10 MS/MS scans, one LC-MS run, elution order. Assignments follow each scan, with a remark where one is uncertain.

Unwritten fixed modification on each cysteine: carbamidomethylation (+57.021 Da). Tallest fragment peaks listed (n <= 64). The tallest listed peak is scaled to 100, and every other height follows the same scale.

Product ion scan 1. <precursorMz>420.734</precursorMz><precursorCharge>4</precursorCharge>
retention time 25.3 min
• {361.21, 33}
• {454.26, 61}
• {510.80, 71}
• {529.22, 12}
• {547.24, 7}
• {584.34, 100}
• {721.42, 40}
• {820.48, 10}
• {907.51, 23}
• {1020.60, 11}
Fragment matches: y(6)²⁺ = 361.21, y(8)²⁺ = 454.26, y(9)²⁺ = 510.80, b(6)-H2O = 529.22, b(6) = 547.24, y(5) = 584.34, y(6) = 721.42, y(7) = 820.48, y(8) = 907.51, y(9) = 1020.60
Top candidate: LSDGSSIISVHPRPSK, probable, 90%
Mods: none
Elemental formula: C72H122N22O24
Stretches of unproven order: L1-S6, P12-K16

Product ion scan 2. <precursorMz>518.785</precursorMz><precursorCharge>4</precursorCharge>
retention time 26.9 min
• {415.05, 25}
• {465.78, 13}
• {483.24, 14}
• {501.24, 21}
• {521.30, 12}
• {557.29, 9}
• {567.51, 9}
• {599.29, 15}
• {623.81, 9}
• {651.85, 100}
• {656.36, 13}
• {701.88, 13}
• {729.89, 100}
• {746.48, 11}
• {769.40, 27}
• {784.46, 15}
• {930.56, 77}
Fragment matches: y(8)²⁺ = 465.78, b(5)-H2O = 483.24, y(9)-NH3²⁺ = 521.30, y(11)²⁺ = 651.85, int(PSKETL) = 656.36, y(13)²⁺ = 729.89, y(6) = 746.48, y(8) = 930.56
Top candidate: QAVMAIGVDEQPSKETLKK, probable, 90%
Mods: none
Elemental formula: C89H154N24O30S
Stretches of unproven order: Q1-I6, G7-V8, D9-Q11, P12-S13, K14-K19

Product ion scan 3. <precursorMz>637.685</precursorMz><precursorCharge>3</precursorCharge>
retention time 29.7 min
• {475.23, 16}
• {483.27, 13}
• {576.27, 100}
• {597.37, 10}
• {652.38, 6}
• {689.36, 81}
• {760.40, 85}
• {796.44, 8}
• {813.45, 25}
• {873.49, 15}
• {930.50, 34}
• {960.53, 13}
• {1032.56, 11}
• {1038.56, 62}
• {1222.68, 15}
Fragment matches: y(4) = 475.23, y(5) = 576.27, b(6) = 597.37, y(6) = 689.36, y(7) = 760.40, b(8) = 813.45, y(8) = 873.49, y(9) = 930.50, b(11) = 1038.56, b(13) = 1222.68
Top candidate: VKGAQLSEPAGLAITENGR, probable, 90%
Mods: none
Elemental formula: C81H139N25O28
Stretches of unproven order: V1-L6, S7-E8, P9-A10, E16-R19

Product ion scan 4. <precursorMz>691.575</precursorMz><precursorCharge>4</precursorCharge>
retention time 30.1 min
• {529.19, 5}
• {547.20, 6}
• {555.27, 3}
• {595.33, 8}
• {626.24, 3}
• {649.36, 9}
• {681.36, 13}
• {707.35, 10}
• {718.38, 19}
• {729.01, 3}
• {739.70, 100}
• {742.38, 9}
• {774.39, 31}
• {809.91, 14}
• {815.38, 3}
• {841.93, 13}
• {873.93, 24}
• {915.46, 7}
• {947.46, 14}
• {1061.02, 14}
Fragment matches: b(6)-H2O = 529.19, b(6) = 547.20, y(10)²⁺ = 595.33, b(7)-H2O = 626.24, y(12)-CH4SO²⁺ = 649.36, y(12)²⁺ = 681.36, y(20)³⁺ = 707.35, y(21)³⁺ = 739.70, y(14)²⁺ = 774.39, y(15)²⁺ = 809.91, y(17)-CH4SO²⁺ = 841.93, y(17)²⁺ = 873.93, y(18)-CH4SO²⁺ = 915.46, y(18)²⁺ = 947.46
Top candidate: SDTGGEPPEFGAAADGDADRNM[Oxidation]ILGKR, probable, 90%
Mods: oxidation on M22
Elemental formula: C113H179N35O44S
Stretches of unproven order: S1-E6, P8-E9, G11-A12, A14-D15, G16-D17, A18-R27

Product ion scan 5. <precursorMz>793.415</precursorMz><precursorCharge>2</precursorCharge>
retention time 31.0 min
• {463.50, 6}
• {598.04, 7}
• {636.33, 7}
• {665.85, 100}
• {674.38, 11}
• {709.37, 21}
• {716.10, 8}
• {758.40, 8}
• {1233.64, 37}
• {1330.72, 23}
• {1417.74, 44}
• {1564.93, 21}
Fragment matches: y(14)²⁺ = 665.85, y(6) = 674.38, y(15)²⁺ = 709.37, y(13) = 1233.64, y(14) = 1330.72, y(15) = 1417.74
Top candidate: APSPGGGSSTIVTLADR, probable, 90%
Mods: none
Elemental formula: C66H112N20O25
Stretches of unproven order: A1-P2, G5-I11, V12-R17

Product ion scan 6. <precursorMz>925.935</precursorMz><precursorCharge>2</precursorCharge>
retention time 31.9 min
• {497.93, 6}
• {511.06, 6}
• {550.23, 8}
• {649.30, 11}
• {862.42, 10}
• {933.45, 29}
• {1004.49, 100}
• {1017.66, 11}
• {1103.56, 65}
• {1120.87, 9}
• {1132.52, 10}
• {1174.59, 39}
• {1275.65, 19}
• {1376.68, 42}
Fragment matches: y(4) = 550.23, y(5) = 649.30, y(7) = 862.42, y(8) = 933.45, y(9) = 1004.49, y(10) = 1103.56, y(11) = 1174.59, y(12) = 1275.65, y(13) = 1376.68
Top candidate: GTNSDTTAVAANVVMDER, secure, 99%
Mods: none
Elemental formula: C73H123N23O31S
Stretches of unproven order: G1-D5, N12-V13, M15-R18

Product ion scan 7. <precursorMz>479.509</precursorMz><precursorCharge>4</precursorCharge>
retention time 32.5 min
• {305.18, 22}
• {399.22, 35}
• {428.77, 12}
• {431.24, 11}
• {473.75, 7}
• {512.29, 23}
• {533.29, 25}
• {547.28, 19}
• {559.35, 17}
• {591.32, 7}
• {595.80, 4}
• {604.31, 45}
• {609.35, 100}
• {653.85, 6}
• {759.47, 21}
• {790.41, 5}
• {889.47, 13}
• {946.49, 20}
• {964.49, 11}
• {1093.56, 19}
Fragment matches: y(5)²⁺ = 305.18, y(3) = 399.22, b(8)²⁺ = 473.75, y(4) = 512.29, b(9)²⁺ = 547.28, b(10)-NH3²⁺ = 595.80, b(10)²⁺ = 604.31, y(5) = 609.35, b(11)²⁺ = 653.85, b(6) = 790.41, b(7) = 889.47, b(8) = 946.49, b(9) = 1093.56
Top candidate: DKFRGWVGFNVPISHR, secure, 99%
Mods: none
Elemental formula: C89H131N27O21
Stretches of unproven order: D1-W6, S14-R16

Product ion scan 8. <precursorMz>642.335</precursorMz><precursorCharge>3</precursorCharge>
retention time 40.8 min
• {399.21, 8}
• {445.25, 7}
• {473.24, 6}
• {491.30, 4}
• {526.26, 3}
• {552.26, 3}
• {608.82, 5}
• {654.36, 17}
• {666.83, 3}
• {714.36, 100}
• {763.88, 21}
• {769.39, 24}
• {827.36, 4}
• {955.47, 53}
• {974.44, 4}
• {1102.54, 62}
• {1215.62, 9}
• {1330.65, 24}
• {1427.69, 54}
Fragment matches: int(PDIF) = 473.24, y(4) = 491.30, y(5) = 654.36, y(11)²⁺ = 714.36, y(12)²⁺ = 763.88, y(6) = 769.39, y(7) = 955.47, y(8) = 1102.54, y(9) = 1215.62, y(10) = 1330.65, y(11) = 1427.69
Top candidate: ADVLVPDIFWDYTSRK, secure, 99%
Mods: none
Elemental formula: C90H133N21O26
Stretches of unproven order: A1-L4, T13-K16

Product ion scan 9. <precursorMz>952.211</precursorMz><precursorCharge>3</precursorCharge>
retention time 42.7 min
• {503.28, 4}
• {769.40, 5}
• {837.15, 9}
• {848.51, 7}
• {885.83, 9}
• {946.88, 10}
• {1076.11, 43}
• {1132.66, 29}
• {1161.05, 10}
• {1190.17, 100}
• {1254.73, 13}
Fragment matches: y(20)²⁺ = 1076.11, y(21)²⁺ = 1132.66, y(22)²⁺ = 1190.17
Top candidate: LSFKDIDEVILVGGSTRIPAVQELVR, uncertain, 60%

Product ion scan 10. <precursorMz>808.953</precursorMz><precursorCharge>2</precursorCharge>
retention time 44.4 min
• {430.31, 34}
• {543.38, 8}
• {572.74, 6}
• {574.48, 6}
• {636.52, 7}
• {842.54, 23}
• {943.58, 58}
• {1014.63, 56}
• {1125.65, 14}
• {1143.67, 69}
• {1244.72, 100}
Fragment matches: y(4) = 430.31, y(5) = 543.38, y(8) = 842.54, y(9) = 943.58, y(10) = 1014.63, y(11)-H2O = 1125.65, y(11) = 1143.67, y(12) = 1244.72
Top candidate: GIAMTEATDALIGLIK, probable, 90%
Mods: none
Elemental formula: C71H125N17O23S
Stretches of unproven order: G1-M4, D9-L11, G13-K16

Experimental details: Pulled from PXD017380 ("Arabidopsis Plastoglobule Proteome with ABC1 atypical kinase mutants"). organism=Arabidopsis thaliana. The sample: strain: Col-0; time: 2.5 weeks growth; medium: soil, 16 hour photoperiod. The protease used was trypsin. Spectrometer: Q Exactive.